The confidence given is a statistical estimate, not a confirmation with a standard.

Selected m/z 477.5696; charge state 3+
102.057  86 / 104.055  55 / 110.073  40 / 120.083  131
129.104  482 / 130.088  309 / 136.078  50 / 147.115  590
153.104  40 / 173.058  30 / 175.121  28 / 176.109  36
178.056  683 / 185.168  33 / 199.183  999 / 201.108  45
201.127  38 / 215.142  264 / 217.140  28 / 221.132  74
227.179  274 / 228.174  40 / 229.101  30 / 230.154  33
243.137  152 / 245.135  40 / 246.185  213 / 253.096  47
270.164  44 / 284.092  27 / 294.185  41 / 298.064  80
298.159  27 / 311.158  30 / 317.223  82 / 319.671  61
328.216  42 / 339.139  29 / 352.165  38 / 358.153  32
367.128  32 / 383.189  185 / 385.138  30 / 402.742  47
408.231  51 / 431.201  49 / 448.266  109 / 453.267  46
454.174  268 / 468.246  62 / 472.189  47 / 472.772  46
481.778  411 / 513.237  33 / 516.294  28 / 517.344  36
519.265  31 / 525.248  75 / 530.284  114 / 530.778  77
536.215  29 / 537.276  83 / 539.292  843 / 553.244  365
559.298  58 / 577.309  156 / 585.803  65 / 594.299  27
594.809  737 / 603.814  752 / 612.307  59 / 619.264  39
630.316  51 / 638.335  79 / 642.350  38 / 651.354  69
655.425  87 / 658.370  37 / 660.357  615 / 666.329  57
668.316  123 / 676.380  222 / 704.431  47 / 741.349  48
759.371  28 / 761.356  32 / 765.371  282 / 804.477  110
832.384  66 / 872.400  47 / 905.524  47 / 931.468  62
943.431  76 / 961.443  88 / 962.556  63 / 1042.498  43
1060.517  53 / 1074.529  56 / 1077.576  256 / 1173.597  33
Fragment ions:
y1 +K: 147.115
y2 +F: 294.185
y3 +N: 408.231
y4 +E: 537.276
y5 +M: 668.316
y6 +P: 765.371
y6^2: 383.189
b4: 454.174
b5 +V: 553.244
b6 +I: 666.329
y1-18: 129.104
y1-17: 130.088
y4-18: 519.265
b5-17: 536.215
a5: 525.248
a6: 638.335
int(HDV): 352.165
int(PMEN): 472.189
int(PMENF): 619.264
E immonium: 102.057
M immonium: 104.055
H immonium: 110.073
F immonium: 120.083
Leading candidate: NSHDVIPMENFK
Estimated confidence: confident, 99%
Other possibilities: none in contention
Chemical formula: C62H95N17O20S
Theoretical neutral mass: 1429.6660 Da
Precursor mass error: +14.6 ppm
Intensity explained: 26%
Neutral mass: 1429.687 Da
Residues the ladder does not order: N1-D4

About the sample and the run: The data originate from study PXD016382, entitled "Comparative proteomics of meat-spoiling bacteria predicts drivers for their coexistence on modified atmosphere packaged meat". The sample: material: bacterial cells; medium: meat simulation medium; time: exponential growth phase. The digesting enzyme was trypsin. Note that the data were acquired on Q Exactive HF-X with HCD fragmentation.